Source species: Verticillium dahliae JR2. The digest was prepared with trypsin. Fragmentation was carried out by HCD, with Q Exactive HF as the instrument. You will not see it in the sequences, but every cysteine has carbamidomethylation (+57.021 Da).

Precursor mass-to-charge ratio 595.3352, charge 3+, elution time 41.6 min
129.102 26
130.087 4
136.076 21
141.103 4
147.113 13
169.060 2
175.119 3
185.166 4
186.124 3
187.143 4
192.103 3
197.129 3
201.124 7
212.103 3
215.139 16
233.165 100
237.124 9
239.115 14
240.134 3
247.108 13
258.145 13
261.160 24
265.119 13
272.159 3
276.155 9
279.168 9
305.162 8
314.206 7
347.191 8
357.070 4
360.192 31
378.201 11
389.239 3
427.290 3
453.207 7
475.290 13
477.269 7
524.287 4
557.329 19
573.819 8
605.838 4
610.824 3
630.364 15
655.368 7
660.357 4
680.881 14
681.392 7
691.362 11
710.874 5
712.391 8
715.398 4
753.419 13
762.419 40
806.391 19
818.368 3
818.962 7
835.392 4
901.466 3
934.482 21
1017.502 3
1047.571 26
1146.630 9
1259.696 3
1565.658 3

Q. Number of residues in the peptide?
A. 15 amino acid residues.

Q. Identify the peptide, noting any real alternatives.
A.
1. FLYTLVLKDTDKAEK [0.99]

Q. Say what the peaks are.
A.
ion	m/z
a2	233.165
y13^2+	762.419
LYT-18 internal	360.192
y1-18	129.102
y9	1047.571
b2	261.160
y8	934.482
Y immonium	136.076
y7	806.391
TL internal	215.139
y11^2+	630.364
y12^2+	680.881
YT-18 internal	247.108
YT internal	265.119
y2-18	258.145
y13-18^2+	753.419
y4	475.290
y1	147.113
LYT internal	378.201
y6	691.362
y10	1146.630
y2	276.155
YT-28 internal	237.124
y10^2+	573.819
y3	347.191
y14^2+	818.962
TLV internal	314.206
YTLV internal	477.269
y1-17	130.087
y9^2+	524.287
TL-28 internal	187.143
TLVL internal	427.290
TL-18 internal	197.129

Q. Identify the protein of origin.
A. 60S ribosomal protein L38 (BJF96_g6212, A0A2J8DC25), residues 43 to 57.

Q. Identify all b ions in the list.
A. b2.

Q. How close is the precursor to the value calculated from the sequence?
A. Theory gives m/z 595.3329; the error is then +3.9 ppm.